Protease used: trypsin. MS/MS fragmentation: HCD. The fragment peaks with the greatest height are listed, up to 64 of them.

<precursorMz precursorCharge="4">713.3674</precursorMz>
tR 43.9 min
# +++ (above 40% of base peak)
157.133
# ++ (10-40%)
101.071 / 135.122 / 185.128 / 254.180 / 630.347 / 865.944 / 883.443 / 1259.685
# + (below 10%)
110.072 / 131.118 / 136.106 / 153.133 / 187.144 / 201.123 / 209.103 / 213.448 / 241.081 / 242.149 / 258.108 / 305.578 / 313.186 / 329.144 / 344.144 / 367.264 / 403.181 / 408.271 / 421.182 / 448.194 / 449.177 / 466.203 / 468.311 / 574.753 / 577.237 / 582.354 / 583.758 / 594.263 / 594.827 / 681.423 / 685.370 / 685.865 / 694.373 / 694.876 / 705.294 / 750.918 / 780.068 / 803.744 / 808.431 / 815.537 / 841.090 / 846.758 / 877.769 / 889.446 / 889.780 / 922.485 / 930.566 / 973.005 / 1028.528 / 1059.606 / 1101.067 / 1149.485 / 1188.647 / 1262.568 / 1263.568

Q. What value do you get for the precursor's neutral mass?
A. A neutral mass of 2849.440 Da follows from (m/z − 1.00728) × 4.

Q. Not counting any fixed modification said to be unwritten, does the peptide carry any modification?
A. Modified: yes (a heavy SILAC label on K19 and a heavy SILAC label on K25).

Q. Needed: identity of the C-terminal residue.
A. Lysine [K].

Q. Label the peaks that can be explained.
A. y1+ at 153.133 | y2+ at 254.180 | y3+ at 367.264 | y4+ at 468.311 | y5+ at 582.354 | y6+ at 681.423 | y7+ at 815.537 | y7++ at 408.271 | y8+ at 930.566 | y9+ at 1059.606 | y10+ at 1188.647 | y10++ at 594.827 | y11+ at 1259.685 | y11++ at 630.347 | y12++ at 694.373 | y13++ at 750.918 | y14++ at 808.431 | y15++ at 865.944 | y16++ at 922.485 | y17++ at 973.005 | y19++ at 1101.067 | y20+++ at 780.068 | y21+++ at 803.744 | y22+++ at 846.758 | y23+++ at 889.446 | b2+ at 185.128 | b3+ at 313.186 | y1-H2O+ at 135.122 | y1-NH3+ at 136.106 | y12-H2O++ at 685.370 | y12-NH3++ at 685.865 | y18-NH3++ at 1028.528 | a2+ at 157.133 | int. AH at 209.103 | int. LQ at 242.149 | int. QE at 258.108 | int. QEA at 329.144 | int. LDD at 344.144 | int. QEAH at 466.203 | Q immonium at 101.071 | H immonium at 110.072 | y12++ iso1 at 694.876 | y23+++ iso1 at 889.780

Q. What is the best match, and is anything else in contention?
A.
1) ALQEAHQQTLDDLQAEEDK[+6.0201]VNTLTK[+6.0201], probability 0.99

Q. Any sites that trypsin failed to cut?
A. Zero.

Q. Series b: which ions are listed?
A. b2 and b3.

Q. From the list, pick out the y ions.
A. y1, y2, y3, y4, y5, y6, y7, y8, y9, y10, y11, y12, y13, y14, y15, y16, y17, y19, y20, y21, y22 and y23.